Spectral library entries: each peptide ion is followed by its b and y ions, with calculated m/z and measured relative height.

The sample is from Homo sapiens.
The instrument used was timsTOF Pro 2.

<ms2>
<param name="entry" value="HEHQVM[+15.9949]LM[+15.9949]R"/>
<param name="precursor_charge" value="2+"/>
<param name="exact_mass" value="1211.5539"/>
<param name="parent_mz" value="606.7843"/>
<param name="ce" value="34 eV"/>
<peak_mz>404.168 532.226 582.274 631.295 681.342 809.401 946.460 1075.502</peak_mz>
<height>74.2 80.9 86.5 37.1 67.4 100.0 58.4 46.1</height>
<label>"b3+" "b4+" "y4+" "b5+" "y5+" "y6+" "y7+" "y8+"</label>
</ms2>

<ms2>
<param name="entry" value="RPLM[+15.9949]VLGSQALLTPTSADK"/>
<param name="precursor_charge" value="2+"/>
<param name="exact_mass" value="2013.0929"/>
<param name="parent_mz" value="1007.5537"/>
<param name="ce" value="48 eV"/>
<peak_mz>262.140 420.209 618.309 719.357 726.433 832.441 998.545 1182.666 1295.750 1396.798</peak_mz>
<height>100.0 97.4 82.9 89.5 89.5 88.1 34.2 79.0 39.5 46.0</height>
<label>"y2+" "y4+" "y6+" "y7+" "b6+" "y8+" "b9+" "b11+" "b12+" "b13+"</label>
</ms2>

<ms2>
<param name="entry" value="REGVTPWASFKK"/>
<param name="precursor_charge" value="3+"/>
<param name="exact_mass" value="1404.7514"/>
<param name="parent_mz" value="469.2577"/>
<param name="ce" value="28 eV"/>
<peak_mz>290.676 320.674 343.172 422.276 432.242 442.241 509.308 543.289 580.345 766.425 863.477 897.458</peak_mz>
<height>34.3 73.5 41.2 39.7 100.0 32.8 54.9 42.2 55.4 24.5 38.2 27.0</height>
<label>"y5++" "b6++" "b3+" "y3+" "y7++" "b4+" "y4+" "b5+" "y5+" "y6+" "y7+" "b8+"</label>
</ms2>

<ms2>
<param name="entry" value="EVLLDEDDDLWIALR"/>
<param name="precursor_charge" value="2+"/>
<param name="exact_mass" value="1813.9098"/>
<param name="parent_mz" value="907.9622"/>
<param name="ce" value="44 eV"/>
<peak_mz>229.118 288.203 342.202 359.240 455.286 472.324 570.313 658.404 699.356 771.488 814.383 886.515 929.410 1001.541 1044.437 1116.568 1157.521 1245.611 1343.600 1360.638 1456.684 1473.722 1586.806</peak_mz>
<height>100.0 32.7 58.5 49.7 50.3 86.0 32.2 53.2 24.6 38.0 38.0 50.9 7.0 25.1 29.8 53.2 36.3 61.4 60.3 76.6 30.4 23.4 30.4</height>
<label>"b2+" "y2+" "b3+" "y3+" "b4+" "y4+" "b5+" "y5+" "b6+" "y6+" "b7+" "y7+" "b8+" "y8+" "b9+" "y9+" "b10+" "y10+" "b11+" "y11+" "b12+" "y12+" "y13+"</label>
</ms2>

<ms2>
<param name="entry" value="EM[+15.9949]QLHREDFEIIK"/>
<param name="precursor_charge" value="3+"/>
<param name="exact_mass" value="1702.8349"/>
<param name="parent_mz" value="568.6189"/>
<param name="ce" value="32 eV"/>
<peak_mz>405.144 525.285 528.232 593.814 649.392 650.356 666.288 714.386 722.830 779.372 787.903 893.461</peak_mz>
<height>20.9 81.0 22.9 47.6 60.0 62.8 100.0 85.7 88.6 71.4 18.1 50.5</height>
<label>"b3+" "y8++" "b8++" "y9++" "y5+" "y10++" "b10++" "y11++" "b11++" "b12++" "y12++" "y7+"</label>
</ms2>

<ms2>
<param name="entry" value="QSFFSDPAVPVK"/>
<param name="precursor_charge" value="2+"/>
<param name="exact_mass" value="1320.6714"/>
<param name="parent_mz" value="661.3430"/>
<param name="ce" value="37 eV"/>
<peak_mz>216.098 343.234 363.166 442.302 510.235 597.267 610.392 712.294 725.419 812.451 880.384 959.520 979.452 1106.588 1193.620</peak_mz>
<height>35.4 57.7 48.4 100.0 21.4 33.0 28.4 25.1 21.4 16.3 27.9 49.8 22.3 28.8 4.2</height>
<label>"b2+" "y3+" "b3+" "y4+" "b4+" "b5+" "y6+" "b6+" "y7+" "y8+" "b8+" "y9+" "b9+" "y10+" "y11+"</label>
</ms2>

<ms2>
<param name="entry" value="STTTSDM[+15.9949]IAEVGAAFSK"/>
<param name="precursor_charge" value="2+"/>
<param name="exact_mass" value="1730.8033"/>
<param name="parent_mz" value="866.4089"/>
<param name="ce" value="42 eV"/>
<peak_mz>381.213 452.250 523.287 580.309 679.377 740.277 808.420 853.361 879.457 992.541 1139.577 1254.604 1341.635 1351.605 1442.683 1498.673 1585.705</peak_mz>
<height>52.8 49.5 100.0 23.1 5.2 10.9 30.2 4.2 33.0 15.6 14.1 22.2 35.8 20.8 28.3 22.2 27.8</height>
<label>"y3+" "y4+" "y5+" "y6+" "y7+" "b7+" "y8+" "b8+" "y9+" "y10+" "y11+" "y12+" "y13+" "b14+" "y14+" "b15+" "b16+"</label>
</ms2>

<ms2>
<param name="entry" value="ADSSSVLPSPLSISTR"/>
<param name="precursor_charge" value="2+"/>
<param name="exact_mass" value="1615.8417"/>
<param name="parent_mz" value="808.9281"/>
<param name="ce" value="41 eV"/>
<peak_mz>363.199 448.167 547.236 563.315 660.320 676.399 757.373 844.405 957.536 1054.542 1070.620 1169.689 1256.721</peak_mz>
<height>41.2 7.4 37.8 39.2 30.4 53.4 14.2 43.9 100.0 41.9 66.9 29.7 35.8</height>
<label>"y3+" "b5+" "b6+" "y5+" "b7+" "y6+" "b8+" "b9+" "y9+" "b11+" "y10+" "y11+" "y12+"</label>
</ms2>

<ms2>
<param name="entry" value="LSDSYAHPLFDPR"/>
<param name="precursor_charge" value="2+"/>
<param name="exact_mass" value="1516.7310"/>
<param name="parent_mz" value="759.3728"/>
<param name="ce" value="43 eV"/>
<peak_mz>272.172 316.150 387.199 403.182 566.246 637.283 744.404 774.342 881.463 952.500 984.479 1115.563 1131.547 1202.595 1246.574 1317.622</peak_mz>
<height>100.0 59.5 71.4 46.0 65.1 24.6 46.8 73.0 26.2 7.9 49.2 21.4 19.8 17.5 92.0 27.0</height>
<label>"y2+" "b3+" "y3+" "b4+" "b5+" "b6+" "y6+" "b7+" "y7+" "y8+" "b9+" "y9+" "b10+" "y10+" "b11+" "y11+"</label>
</ms2>

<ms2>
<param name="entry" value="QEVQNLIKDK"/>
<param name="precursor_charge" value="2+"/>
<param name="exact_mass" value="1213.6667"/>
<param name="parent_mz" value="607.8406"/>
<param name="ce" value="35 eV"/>
<peak_mz>262.140 357.177 390.235 503.319 616.403 730.446 825.446 858.504 957.573 1086.615</peak_mz>
<height>68.6 48.8 57.9 100.0 10.7 37.2 39.7 24.8 67.8 49.6</height>
<label>"y2+" "b3+" "y3+" "y4+" "y5+" "y6+" "b7+" "y7+" "y8+" "y9+"</label>
</ms2>

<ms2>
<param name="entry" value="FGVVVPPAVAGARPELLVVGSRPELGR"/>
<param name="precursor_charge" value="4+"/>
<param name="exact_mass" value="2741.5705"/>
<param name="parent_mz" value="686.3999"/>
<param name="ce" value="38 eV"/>
<peak_mz>304.166 345.224 403.234 436.241 761.441 866.513 939.039 1072.619 1121.145 1170.679</peak_mz>
<height>63.5 41.2 43.5 35.9 100.0 50.6 47.1 15.9 32.3 5.3</height>
<label>"b3+" "y3+" "b4+" "y8++" "y14++" "b9+" "y18++" "y21++" "y22++" "y23++"</label>
</ms2>

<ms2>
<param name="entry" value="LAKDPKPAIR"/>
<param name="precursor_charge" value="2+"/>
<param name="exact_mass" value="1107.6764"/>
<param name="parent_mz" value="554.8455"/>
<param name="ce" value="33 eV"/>
<peak_mz>584.388 681.441 796.468 924.562 934.572</peak_mz>
<height>68.2 97.0 50.0 100.0 57.6</height>
<label>"y5+" "y6+" "y7+" "y8+" "b9+"</label>
</ms2>